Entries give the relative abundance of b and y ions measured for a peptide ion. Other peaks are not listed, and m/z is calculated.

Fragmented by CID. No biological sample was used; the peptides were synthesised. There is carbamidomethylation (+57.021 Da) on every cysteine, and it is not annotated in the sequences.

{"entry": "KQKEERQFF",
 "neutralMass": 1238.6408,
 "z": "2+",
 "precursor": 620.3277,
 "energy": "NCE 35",
 "mz": [257.161, 299.161, 313.155, 385.256, 400.225, 428.203, 441.213, 464.254, 492.251, 514.298, 537.788, 556.280, 597.314, 643.341, 726.357, 799.442, 855.400, 927.501, 983.495, 1074.569, 1111.553],
 "intensity": [1543, 57, 384, 2988, 121, 489, 497, 1831, 179, 1142, 9696, 7265, 5507, 1076, 4826, 767, 5742, 191, 9999, 96, 2207],
 "ann": ["b2", "y4^2+", "y2", "b3", "b6^2+", "y6^2+", "y3", "b7^2+", "y7^2+", "b4", "b8^2+", "y8^2+", "y4", "b5", "y5", "b6", "y6", "b7", "y7", "b8", "y8"]}

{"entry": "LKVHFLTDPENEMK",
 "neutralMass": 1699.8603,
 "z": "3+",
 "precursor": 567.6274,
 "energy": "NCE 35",
 "mz": [171.131, 204.102, 242.186, 261.123, 278.153, 313.195, 341.255, 374.171, 407.196, 420.261, 431.684, 477.774, 478.314, 482.208, 521.239, 526.300, 538.750, 590.822, 625.382, 647.843, 650.281, 680.814, 712.364, 730.348, 738.466, 747.334, 777.885, 794.395, 839.514, 862.361, 954.541, 963.409, 1076.493, 1223.561],
 "intensity": [117, 88, 321, 810, 1240, 364, 334, 6933, 319, 1841, 779, 9999, 6103, 2129, 1352, 1144, 987, 668, 1559, 678, 1001, 2379, 4379, 3491, 1568, 9149, 1766, 1255, 649, 2722, 2048, 2442, 291, 222],
 "ann": ["b3^2+", "y3^2+", "b2", "y4^2+", "y2", "b5^2+", "b3", "y6^2+", "y3", "b7^2+", "y7^2+", "b8^2+", "b4", "y8^2+", "y4", "b9^2+", "y9^2+", "b10^2+", "b5", "b11^2+", "y5", "y11^2+", "b12^2+", "y12^2+", "b6", "y6", "b13^2+", "y13^2+", "b7", "y7", "b8", "y8", "y9", "y10"]}

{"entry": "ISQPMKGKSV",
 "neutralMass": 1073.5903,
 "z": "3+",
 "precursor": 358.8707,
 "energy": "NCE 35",
 "mz": [118.086, 167.110, 201.123, 205.118, 259.668, 325.189, 329.182, 333.213, 343.189, 371.699, 373.715, 390.235, 426.235, 435.747, 437.744, 479.263, 481.260, 518.330, 557.275, 649.370, 685.370, 742.392, 746.423],
 "intensity": [7, 1, 314, 72, 48, 13, 22, 8, 10, 2, 539, 76, 28, 70, 684, 52, 9999, 47, 22, 8, 2, 1, 463],
 "ann": ["y1", "y3^2+", "b2", "y2", "y5^2+", "y6^2+", "b3", "y3", "b6^2+", "b7^2+", "y7^2+", "y4", "b4", "b8^2+", "y8^2+", "b9^2+", "y9^2+", "y5", "b5", "y6", "b6", "b7", "y7"]}

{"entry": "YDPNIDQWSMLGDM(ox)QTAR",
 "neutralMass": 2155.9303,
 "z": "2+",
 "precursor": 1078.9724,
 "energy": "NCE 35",
 "mz": [347.204, 376.150, 475.262, 490.193, 563.255, 603.277, 622.298, 656.295, 718.304, 720.324, 737.325, 777.837, 794.346, 834.379, 846.363, 891.401, 907.430, 939.927, 997.441, 1032.442, 1038.471, 1119.474, 1125.503, 1250.515, 1311.582, 1363.599, 1420.620, 1439.641, 1535.647, 1554.667, 1667.752, 1682.682, 1781.795, 1810.741, 1878.847, 1911.789, 1982.826],
 "intensity": [88, 10, 174, 76, 5, 582, 406, 14, 270, 62, 354, 98, 2046, 70, 610, 291, 1609, 9999, 233, 1211, 1265, 338, 2109, 417, 1348, 964, 179, 984, 197, 1774, 261, 106, 41, 116, 26, 44, 126],
 "ann": ["y3", "b3", "y4", "b4", "y10^2+", "b5", "y5", "y11^2+", "b6", "y12^2+", "y6", "y13^2+", "y7", "y14^2+", "b7", "y15^2+", "y8", "y16^2+", "y17^2+", "b8", "y9", "b9", "y10", "b10", "y11", "b11", "b12", "y12", "b13", "y13", "y14", "b14", "y15", "b15", "y16", "b16", "b17"]}

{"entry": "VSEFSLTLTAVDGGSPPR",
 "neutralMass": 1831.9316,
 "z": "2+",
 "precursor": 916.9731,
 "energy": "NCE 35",
 "mz": [272.172, 316.150, 369.224, 428.220, 456.257, 463.219, 478.743, 513.278, 535.285, 550.251, 570.299, 585.809, 642.351, 663.335, 685.326, 759.402, 764.383, 784.395, 823.923, 855.432, 867.439, 877.467, 956.480, 978.514, 1049.551, 1069.564, 1148.620, 1170.611, 1263.647, 1283.695, 1320.668, 1370.727, 1377.690, 1464.722, 1517.796, 1561.774, 1646.838, 1658.827],
 "intensity": [143, 36, 9999, 23, 1985, 230, 66, 632, 85, 199, 3054, 93, 25, 766, 6274, 191, 442, 4707, 283, 5537, 163, 2190, 8573, 568, 1080, 2658, 1907, 3923, 2091, 735, 518, 719, 1438, 8954, 212, 167, 12, 89],
 "ann": ["y2", "b3", "y3", "y9^2+", "y4", "b4", "y10^2+", "y5", "y11^2+", "b5", "y6", "y12^2+", "y13^2+", "b6", "y7", "y15^2+", "b7", "y8", "y16^2+", "y9", "y17^2+", "b8", "y10", "b9", "b10", "y11", "b11", "y12", "b12", "y13", "b13", "y14", "b14", "b15", "y15", "b16", "y16", "b17"]}

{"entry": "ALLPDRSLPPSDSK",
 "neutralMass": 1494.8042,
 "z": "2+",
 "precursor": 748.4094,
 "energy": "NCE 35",
 "mz": [234.145, 298.213, 349.172, 372.200, 377.216, 395.265, 415.716, 436.204, 482.285, 493.767, 510.292, 533.257, 551.280, 574.327, 599.807, 630.309, 631.841, 656.349, 666.393, 675.357, 743.393, 753.425, 830.425, 866.509, 963.562, 986.527, 1060.615, 1101.553, 1147.647, 1198.606, 1262.674, 1311.690, 1349.706],
 "intensity": [1915, 581, 601, 390, 136, 216, 204, 640, 450, 1290, 666, 1897, 300, 732, 3205, 9833, 532, 2427, 1305, 1188, 63, 381, 477, 9999, 1489, 1587, 391, 175, 411, 3222, 6591, 315, 1110],
 "ann": ["y2", "b3", "y3", "y7^2+", "b7^2+", "b4", "y8^2+", "y4", "b9^2+", "y9^2+", "b5", "y5", "y10^2+", "b11^2+", "y11^2+", "y6", "b12^2+", "y12^2+", "b6", "b13^2+", "y7", "b7", "y8", "b8", "b9", "y9", "b10", "y10", "b11", "y11", "b12", "y12", "b13"]}

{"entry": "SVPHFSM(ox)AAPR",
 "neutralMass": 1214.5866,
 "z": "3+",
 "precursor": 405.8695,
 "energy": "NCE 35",
 "mz": [172.108, 175.119, 187.108, 211.113, 272.172, 281.144, 284.160, 324.660, 328.164, 343.209, 398.195, 414.246, 421.219, 437.200, 466.724, 472.718, 515.250, 521.245, 561.281, 564.785, 568.288, 648.313, 655.320, 795.382, 802.355, 873.392, 932.441],
 "intensity": [4, 17, 1339, 9, 164, 28, 13, 36, 27, 67, 26, 156, 20, 43, 15, 91, 9999, 6, 2, 17, 7, 11, 16, 16, 2, 3, 2],
 "ann": ["y3^2+", "y1", "b2", "b4^2+", "y2", "y5^2+", "b3", "y6^2+", "b6^2+", "y3", "y7^2+", "y4", "b4", "b8^2+", "y8^2+", "b9^2+", "y9^2+", "b10^2+", "y5", "y10^2+", "b5", "y6", "b6", "y7", "b7", "b8", "y8"]}

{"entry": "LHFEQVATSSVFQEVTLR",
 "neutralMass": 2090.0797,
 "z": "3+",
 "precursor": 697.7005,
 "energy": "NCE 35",
 "mz": [195.129, 251.150, 288.203, 309.184, 328.164, 373.214, 377.698, 389.251, 398.219, 413.216, 446.748, 463.740, 488.319, 496.282, 527.261, 539.798, 550.772, 583.314, 600.306, 617.362, 633.838, 655.320, 669.357, 673.841, 718.891, 737.870, 745.420, 754.388, 802.391, 825.425, 847.441, 851.925, 892.489, 902.449, 920.976, 926.473, 958.991, 989.505, 991.557, 1013.505, 1078.589, 1100.537, 1165.621, 1199.605, 1266.669, 1337.706, 1346.674, 1474.733, 1603.775],
 "intensity": [6, 167, 1925, 26, 45, 344, 22, 5629, 86, 305, 1431, 1210, 2834, 334, 261, 347, 476, 1420, 1748, 3213, 718, 798, 588, 3484, 172, 1242, 3352, 704, 4675, 1003, 292, 8158, 9999, 5766, 269, 516, 3108, 362, 1018, 291, 670, 345, 269, 519, 158, 13, 188, 6, 3],
 "ann": ["y3^2+", "b2", "y2", "y5^2+", "b5^2+", "y6^2+", "b6^2+", "y3", "b3", "b7^2+", "y7^2+", "b8^2+", "y4", "y8^2+", "b4", "y9^2+", "b10^2+", "y10^2+", "b11^2+", "y5", "y11^2+", "b5", "y12^2+", "b12^2+", "y13^2+", "b13^2+", "y6", "b6", "b14^2+", "b7", "y15^2+", "b15^2+", "y7", "b16^2+", "y16^2+", "b8", "b17^2+", "y17^2+", "y8", "b9", "y9", "b10", "y10", "b11", "y11", "y12", "b12", "b13", "b14"]}

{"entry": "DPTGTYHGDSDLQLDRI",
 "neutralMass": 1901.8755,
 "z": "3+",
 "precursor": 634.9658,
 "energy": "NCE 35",
 "mz": [202.119, 213.087, 288.203, 314.135, 322.690, 371.156, 379.232, 386.667, 403.230, 415.177, 436.745, 472.204, 480.261, 516.207, 516.314, 566.286, 573.720, 630.262, 634.815, 635.267, 644.373, 694.292, 716.347, 750.834, 757.457, 766.871, 772.326, 795.381, 808.347, 829.348, 845.905, 872.484, 886.398, 894.432, 944.374, 959.516, 1031.406, 1074.543, 1131.564, 1146.433, 1259.517, 1268.623, 1387.576],
 "intensity": [19, 616, 1006, 964, 629, 293, 844, 274, 3698, 377, 112, 657, 424, 8564, 8564, 590, 2032, 66, 26, 26, 5434, 5561, 1999, 2023, 1866, 1133, 593, 9999, 772, 500, 8432, 953, 3601, 360, 319, 629, 250, 314, 657, 953, 421, 14, 37],
 "ann": ["y3^2+", "b2", "y2", "b3", "y5^2+", "b4", "y6^2+", "b7^2+", "y3", "b8^2+", "y7^2+", "b5", "y8^2+", "b10^2+", "y4", "y10^2+", "b11^2+", "b12^2+", "y11^2+", "b6", "y5", "b13^2+", "y12^2+", "b14^2+", "y6", "y13^2+", "b7", "y14^2+", "b15^2+", "b8", "y15^2+", "y7", "b16^2+", "y16^2+", "b9", "y8", "b10", "y9", "y10", "b11", "b12", "y11", "b13"]}

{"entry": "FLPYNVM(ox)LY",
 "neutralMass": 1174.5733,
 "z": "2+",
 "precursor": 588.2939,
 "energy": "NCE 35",
 "mz": [182.081, 261.160, 295.165, 358.213, 442.201, 521.276, 541.269, 635.319, 655.312, 734.387, 818.375, 881.423, 915.428, 994.507, 1028.512],
 "intensity": [2595, 2219, 3095, 177, 8930, 2384, 3183, 2746, 2876, 9999, 265, 4558, 3642, 7192, 21],
 "ann": ["y1", "b2", "y2", "b3", "y3", "b4", "y4", "b5", "y5", "b6", "y6", "b7", "y7", "b8", "y8"]}

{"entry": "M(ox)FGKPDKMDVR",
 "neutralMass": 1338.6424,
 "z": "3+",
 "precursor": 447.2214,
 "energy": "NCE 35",
 "mz": [175.119, 195.111, 240.617, 260.631, 274.187, 289.144, 295.111, 324.679, 346.657, 352.133, 382.192, 389.214, 410.705, 430.718, 476.225, 480.228, 494.766, 520.255, 523.277, 533.738, 577.280, 583.273, 596.811, 648.350, 692.307, 763.377, 820.402, 860.429],
 "intensity": [737, 54, 85, 413, 9999, 129, 657, 1167, 327, 328, 239, 1262, 3772, 2425, 542, 275, 247, 1567, 3005, 7392, 188, 613, 2030, 604, 468, 60, 183, 209],
 "ann": ["y1", "y3^2+", "b4^2+", "y4^2+", "y2", "b5^2+", "b2", "y5^2+", "b6^2+", "b3", "y6^2+", "y3", "b7^2+", "y7^2+", "b8^2+", "b4", "y8^2+", "y4", "y9^2+", "b9^2+", "b5", "b10^2+", "y10^2+", "y5", "b6", "y6", "b7", "y7"]}